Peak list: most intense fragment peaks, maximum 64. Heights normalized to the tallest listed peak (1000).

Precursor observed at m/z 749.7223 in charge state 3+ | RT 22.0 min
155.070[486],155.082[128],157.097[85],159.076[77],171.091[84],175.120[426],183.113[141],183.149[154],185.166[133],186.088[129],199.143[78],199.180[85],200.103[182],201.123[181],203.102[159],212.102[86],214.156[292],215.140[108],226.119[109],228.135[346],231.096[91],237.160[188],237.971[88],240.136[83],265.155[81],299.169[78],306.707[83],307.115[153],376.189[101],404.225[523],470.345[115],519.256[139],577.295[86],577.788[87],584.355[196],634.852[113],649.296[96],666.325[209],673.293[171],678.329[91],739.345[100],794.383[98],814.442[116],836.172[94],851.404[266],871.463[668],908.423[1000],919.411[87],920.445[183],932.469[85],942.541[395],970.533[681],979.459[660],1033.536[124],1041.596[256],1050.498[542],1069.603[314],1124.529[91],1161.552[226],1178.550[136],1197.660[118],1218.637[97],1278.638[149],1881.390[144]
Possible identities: {"TRQVVTEGVVQAAGGQFDTQR": "99%"}
PTMs: none; Calculated mass: 2246.1404 Da; Precursor error: +2.1 ppm; Intensity explained: 63%; Source protein: Putative TonB-dependent receptor (NITMOv2_0566, A0A0K2G8T2); Position in protein: 165-185; Organism: Nitrospira moscoviensis; Residues whose order the peaks leave open: T1-V5, T6-E7, T19-Q20
Fragment matches: y1 +R 175.120, y3 +TQ 404.225, y4 +D 519.256, y5 +F 666.325, y6 +Q 794.383, y7 +G 851.404, y8 +G 908.423, y9 +A 979.459, y10 +A 1050.498, y11 +Q 1178.550, b5 584.355, b7 +TE 814.442, b8 +G 871.463, b9 +V 970.533, b10 +V 1069.603, b11 +Q 1197.660, b12 2+ +A 634.852, y5-NH3 649.296, a9 942.541, internal-GV 157.097, internal-VT-H2O 183.113, internal-GQ 186.088, internal-VV 199.143, internal-QA 200.103, internal-VT 201.123, internal-TE-CO 203.102, internal-QV 228.135, internal-TE 231.096, internal-VQA 299.169

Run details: The sample was obtained from Nitrospira moscoviensis. Proteolysis: trypsin. Acquisition instrument: Q Exactive.